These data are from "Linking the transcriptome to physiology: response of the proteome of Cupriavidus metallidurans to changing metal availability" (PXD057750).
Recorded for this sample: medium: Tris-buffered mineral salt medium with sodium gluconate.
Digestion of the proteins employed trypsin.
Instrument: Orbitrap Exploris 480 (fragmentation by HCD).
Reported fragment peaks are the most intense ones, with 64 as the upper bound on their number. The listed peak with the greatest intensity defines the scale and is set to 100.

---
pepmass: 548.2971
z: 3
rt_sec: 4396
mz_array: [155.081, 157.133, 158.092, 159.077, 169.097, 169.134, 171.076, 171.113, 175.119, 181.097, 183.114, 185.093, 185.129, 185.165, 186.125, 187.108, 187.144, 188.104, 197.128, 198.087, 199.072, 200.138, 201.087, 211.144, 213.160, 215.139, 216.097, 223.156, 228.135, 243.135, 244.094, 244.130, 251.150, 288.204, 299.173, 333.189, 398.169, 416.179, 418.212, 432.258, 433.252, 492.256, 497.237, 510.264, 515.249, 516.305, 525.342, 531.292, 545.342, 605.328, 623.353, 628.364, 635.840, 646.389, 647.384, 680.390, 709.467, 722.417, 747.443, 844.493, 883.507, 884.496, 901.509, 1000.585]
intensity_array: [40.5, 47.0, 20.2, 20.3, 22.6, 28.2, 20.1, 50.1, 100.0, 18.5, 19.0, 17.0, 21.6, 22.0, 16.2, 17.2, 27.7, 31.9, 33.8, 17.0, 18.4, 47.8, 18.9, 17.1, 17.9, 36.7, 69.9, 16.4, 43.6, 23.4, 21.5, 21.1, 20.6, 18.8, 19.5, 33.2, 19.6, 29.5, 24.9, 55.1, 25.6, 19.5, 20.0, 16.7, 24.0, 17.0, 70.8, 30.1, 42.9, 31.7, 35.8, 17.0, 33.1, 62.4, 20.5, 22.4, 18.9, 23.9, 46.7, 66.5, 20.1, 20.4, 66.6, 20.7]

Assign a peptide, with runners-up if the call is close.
{"NTEAVQVGPTTLVSAR": "high"}

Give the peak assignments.
175.119,y1
333.189,y3
432.258,y4
545.342,y5
646.389,y6
747.443,y7
844.493,y8
901.509,y9
1000.585,y10
216.097,b2
416.179,b4
515.249,b5
158.092,y1-NH3
883.507,y9-H2O
884.496,y9-NH3
198.087,b2-H2O
199.072,b2-NH3
398.169,b4-H2O
497.237,b5-H2O
188.104,a2
155.081,internal GP
159.077,internal SA
169.097,internal VS-H2O
171.113,internal AV
185.165,internal LV-CO
187.108,internal VS
187.144,internal TL-CO
197.128,internal TL-H2O
200.138,internal VQ-CO
201.087,internal EA
213.160,internal LV
215.139,internal TL
228.135,internal VQ
299.173,internal AVQ

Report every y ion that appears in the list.
y1, y3, y4, y5, y6, y7, y8, y9 and y10.

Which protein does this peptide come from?
Periplasmic chaperone PpiD (ppiD, Q1LM65), residues 470 to 485.

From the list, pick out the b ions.
b2, b4 and b5.